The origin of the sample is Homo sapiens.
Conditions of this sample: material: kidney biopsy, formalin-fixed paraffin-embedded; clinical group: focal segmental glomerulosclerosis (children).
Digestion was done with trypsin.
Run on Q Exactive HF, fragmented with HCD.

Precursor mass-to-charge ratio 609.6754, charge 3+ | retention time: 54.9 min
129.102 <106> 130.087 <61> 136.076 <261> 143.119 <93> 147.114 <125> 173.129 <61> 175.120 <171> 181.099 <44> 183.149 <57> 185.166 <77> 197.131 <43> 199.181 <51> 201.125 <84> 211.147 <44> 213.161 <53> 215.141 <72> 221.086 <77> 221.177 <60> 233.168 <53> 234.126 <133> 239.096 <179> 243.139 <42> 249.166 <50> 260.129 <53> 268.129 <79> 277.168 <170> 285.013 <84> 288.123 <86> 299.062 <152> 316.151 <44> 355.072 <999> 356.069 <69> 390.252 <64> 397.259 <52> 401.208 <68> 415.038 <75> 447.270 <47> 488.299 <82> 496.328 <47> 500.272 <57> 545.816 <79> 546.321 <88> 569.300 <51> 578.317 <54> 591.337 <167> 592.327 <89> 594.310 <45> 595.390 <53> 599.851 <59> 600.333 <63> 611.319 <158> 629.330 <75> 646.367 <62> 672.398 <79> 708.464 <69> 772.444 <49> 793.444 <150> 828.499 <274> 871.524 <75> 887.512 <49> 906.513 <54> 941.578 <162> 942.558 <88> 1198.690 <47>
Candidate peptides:
  [+57.0215]-TELVEPTEYLVVHLK | 65%
  TE[+57.0215]LVEPTEYLVVHLK | 10%
Annotation (best match):
- 129.10: y(1)-H2O
- 130.09: y(1)-NH3
- 136.08: immonium Y
- 147.11: y(1)
- 260.13: a(2)
- 288.12: b(2)
- 397.26: y(3)
- 401.21: b(3)
- 496.33: y(4)
- 500.27: b(4)
- 591.34: y(10)-NH3^2
- 595.39: y(5)
- 599.85: y(10)^2
- 611.32: b(5)-H2O
- 629.33: b(5)
- 708.46: y(6)
- 871.52: y(7)
- 1198.69: y(10)